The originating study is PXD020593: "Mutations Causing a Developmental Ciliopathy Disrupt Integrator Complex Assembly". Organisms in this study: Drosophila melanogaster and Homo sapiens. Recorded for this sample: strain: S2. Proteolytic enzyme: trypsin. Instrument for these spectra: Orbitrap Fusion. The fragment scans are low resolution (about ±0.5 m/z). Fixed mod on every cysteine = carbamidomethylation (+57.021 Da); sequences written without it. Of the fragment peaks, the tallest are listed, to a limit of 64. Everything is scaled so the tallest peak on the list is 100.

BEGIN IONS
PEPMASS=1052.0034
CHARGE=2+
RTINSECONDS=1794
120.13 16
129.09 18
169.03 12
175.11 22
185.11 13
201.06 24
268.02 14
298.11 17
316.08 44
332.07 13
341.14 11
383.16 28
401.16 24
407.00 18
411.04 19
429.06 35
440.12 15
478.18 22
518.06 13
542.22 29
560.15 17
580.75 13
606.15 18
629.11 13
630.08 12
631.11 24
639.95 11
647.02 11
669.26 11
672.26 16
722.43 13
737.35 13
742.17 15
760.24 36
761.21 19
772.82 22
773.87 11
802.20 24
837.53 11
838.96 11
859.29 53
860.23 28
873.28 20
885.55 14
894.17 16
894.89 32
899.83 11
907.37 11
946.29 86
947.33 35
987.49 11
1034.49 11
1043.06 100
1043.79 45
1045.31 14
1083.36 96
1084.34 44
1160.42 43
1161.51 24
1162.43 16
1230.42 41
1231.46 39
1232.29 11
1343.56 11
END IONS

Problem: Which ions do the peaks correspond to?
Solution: 175.11 (y1), 407.00 (y3), 478.18 (y4), 606.15 (y5), 802.20 (y7), 859.29 (y8), 946.29 (y9), 1083.36 (y10), 1230.42 (y11), 1343.56 (y12), 672.26 (y12++), 894.89 (y16++), 987.49 (y18++), 201.06 (b2), 316.08 (b3), 429.06 (b4), 560.15 (b5), 631.11 (b6), 760.24 (b7), 873.28 (b8), 298.11 (b3-H2O), 411.04 (b4-H2O), 742.17 (b7-H2O), 401.16 (a4), 542.22 (b5-H2O or y10++), 1043.06 (precursor-H2O++), 1043.79 (precursor-NH3++), 120.13 (imm. F), 761.21 (b7 isotope), 860.23 (y8 isotope), 947.33 (y9 isotope), 1084.34 (y10 isotope), 1231.46 (y11 isotope)

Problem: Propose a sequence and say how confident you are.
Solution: {"EADIMAEIFHSGPVQATMR": "almost certain, 99%"}